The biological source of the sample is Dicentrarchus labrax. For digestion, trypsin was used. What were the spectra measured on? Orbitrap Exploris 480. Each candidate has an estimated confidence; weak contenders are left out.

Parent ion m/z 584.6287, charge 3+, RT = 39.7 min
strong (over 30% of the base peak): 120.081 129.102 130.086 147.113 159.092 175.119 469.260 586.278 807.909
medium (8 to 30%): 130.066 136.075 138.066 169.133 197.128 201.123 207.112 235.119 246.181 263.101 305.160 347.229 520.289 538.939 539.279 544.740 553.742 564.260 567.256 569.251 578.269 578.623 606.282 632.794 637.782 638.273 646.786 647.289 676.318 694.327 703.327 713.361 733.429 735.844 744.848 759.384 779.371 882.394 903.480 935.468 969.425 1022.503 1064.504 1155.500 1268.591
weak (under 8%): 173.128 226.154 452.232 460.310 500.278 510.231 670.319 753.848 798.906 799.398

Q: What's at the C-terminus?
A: That is lysine (K).

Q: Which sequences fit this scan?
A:
- HPVDRDSPDSWITVK | 99%

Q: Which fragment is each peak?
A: 129.102 -> y1-H2O | 130.086 -> y1-NH3 | 147.113 -> y1 | 159.092 -> imm W | 169.133 -> int PV-CO | 173.128 -> int TV-CO | 197.128 -> int PV | 201.123 -> int TV | 235.119 -> b2 | 246.181 -> y2 | 347.229 -> y3 | 460.310 -> y4 | 510.231 -> b9++ | 538.939 -> y14+++ | 539.279 -> y14+++ iso1 | 544.740 -> b10-H2O++ | 553.742 -> b10++ | 578.623 -> precursor-H2O+++ | 637.782 -> b11-H2O++ | 638.273 -> b11-NH3++ | 646.786 -> b11++ | 647.289 -> b11++ iso1 | 670.319 -> int PVDRDS | 694.327 -> b12-H2O++ | 703.327 -> b12++ | 733.429 -> y6 | 744.848 -> b13-H2O++ | 753.848 -> b13++ | 759.384 -> y13++ | 798.906 -> y14-H2O++ | 799.398 -> y14-NH3++ | 807.909 -> y14++